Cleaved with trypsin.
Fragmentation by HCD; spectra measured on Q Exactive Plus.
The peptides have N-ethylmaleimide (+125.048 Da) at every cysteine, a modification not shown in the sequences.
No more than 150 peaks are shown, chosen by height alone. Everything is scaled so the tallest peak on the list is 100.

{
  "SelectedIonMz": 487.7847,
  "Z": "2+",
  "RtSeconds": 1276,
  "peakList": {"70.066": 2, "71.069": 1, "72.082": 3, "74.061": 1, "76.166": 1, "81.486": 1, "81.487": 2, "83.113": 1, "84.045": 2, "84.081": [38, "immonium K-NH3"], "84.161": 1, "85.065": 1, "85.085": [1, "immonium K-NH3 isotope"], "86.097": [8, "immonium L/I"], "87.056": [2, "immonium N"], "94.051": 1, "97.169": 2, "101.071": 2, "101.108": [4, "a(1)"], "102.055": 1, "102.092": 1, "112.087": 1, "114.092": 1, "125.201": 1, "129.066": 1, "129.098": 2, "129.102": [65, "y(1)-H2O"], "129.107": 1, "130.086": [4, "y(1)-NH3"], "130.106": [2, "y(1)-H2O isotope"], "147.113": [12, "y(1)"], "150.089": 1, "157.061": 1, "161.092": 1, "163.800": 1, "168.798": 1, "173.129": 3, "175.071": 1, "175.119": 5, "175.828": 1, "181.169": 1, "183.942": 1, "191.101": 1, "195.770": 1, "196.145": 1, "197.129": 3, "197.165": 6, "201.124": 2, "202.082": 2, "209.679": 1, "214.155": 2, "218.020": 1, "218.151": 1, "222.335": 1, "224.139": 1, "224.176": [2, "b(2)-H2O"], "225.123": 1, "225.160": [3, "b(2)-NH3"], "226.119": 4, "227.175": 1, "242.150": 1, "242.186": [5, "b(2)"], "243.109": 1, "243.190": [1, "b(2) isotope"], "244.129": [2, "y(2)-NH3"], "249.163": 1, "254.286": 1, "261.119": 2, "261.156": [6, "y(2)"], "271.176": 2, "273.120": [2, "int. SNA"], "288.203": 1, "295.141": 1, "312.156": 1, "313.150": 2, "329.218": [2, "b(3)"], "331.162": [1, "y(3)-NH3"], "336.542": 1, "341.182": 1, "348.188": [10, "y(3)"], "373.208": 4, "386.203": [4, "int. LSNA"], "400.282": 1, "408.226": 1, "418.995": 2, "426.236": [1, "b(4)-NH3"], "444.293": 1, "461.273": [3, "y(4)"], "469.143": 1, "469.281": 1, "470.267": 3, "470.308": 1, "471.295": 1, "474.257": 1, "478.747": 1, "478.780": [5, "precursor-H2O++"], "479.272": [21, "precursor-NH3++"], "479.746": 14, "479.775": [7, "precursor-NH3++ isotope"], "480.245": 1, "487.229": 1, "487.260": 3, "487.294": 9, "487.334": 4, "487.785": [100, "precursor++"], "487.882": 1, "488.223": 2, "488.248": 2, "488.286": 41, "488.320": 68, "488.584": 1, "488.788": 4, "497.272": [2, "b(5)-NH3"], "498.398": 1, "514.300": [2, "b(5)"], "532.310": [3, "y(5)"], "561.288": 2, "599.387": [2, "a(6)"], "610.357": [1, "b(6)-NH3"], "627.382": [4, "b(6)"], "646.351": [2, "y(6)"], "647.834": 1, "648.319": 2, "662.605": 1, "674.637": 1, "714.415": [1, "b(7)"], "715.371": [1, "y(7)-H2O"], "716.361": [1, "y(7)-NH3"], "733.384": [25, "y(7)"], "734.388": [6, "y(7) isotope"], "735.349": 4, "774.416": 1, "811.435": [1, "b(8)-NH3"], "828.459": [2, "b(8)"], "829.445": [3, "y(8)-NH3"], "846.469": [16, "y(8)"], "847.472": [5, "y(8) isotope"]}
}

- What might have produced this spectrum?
  KLSNAISNK
Probability correct: 0.99
Likely also present: QLSSSTPEK/2 at m/z 488.75, with b(2) 242.150, y(3) 373.208, y(4) 474.257, y(5) 561.288, y(6) 648.319, y(7) 735.349